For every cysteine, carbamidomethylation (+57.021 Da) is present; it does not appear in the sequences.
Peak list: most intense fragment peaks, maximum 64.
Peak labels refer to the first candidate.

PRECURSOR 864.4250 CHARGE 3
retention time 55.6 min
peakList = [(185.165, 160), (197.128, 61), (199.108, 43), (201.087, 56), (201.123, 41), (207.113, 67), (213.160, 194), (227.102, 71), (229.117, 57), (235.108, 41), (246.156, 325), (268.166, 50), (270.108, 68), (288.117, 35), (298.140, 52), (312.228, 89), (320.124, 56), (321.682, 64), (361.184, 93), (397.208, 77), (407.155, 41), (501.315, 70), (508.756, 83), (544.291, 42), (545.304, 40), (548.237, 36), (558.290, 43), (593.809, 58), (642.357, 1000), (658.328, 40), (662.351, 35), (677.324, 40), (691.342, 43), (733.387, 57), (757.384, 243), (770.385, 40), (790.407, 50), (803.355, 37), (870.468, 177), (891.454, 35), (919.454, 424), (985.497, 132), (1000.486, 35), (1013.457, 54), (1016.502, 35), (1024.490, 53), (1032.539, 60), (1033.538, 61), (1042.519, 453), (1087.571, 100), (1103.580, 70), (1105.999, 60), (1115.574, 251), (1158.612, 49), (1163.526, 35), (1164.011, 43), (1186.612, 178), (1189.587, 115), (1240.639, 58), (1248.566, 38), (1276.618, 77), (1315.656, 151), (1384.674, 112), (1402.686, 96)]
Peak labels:
246.156: y2
361.184: y3
545.304: y5
642.357: y6
321.682: y6^2
757.384: y7
870.468: y8
985.497: y9
1042.519: y10
1189.587: y11
1276.618: y12
229.117: b2
677.324: b5
790.407: b6
919.454: b7
1016.502: b8
508.756: b8^2
1115.574: b9
558.290: b9^2
1186.612: b10
593.809: b10^2
1315.656: b11
658.328: b11^2
1402.686: b12
1384.674: b12-18
201.123: a2
891.454: a7
1158.612: a10
197.128: PV internal
199.108: EP-28 internal
201.087: AE internal
207.113: SF-28 internal
227.102: EP internal
235.108: SF internal
268.166: PVA internal
270.108: AES-18 internal
288.117: AES internal
320.124: FGD internal
397.208: EPVA internal
407.155: SFGD internal
Best candidate: LDYERIEPVAESFGDLDPAIDAR, 0.99
Mods: none; Elemental formula: C114H175N29O40; Mass error: -0.7 ppm; Share of listed intensity explained: 77%; Cleavages seen: 17 of 22; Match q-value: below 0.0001; Species: Frankia alni; Precursor neutral mass: 2590.253 Da; Order taken from the database: L1-D2, Y3-R5, A19-I20, A22-R23

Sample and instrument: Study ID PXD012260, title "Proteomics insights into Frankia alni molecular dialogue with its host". Biological source: Frankia alni ACN14a. Sample details: strain: ACN14a. Protein cleavage by trypsin. Acquisition instrument: Q Exactive.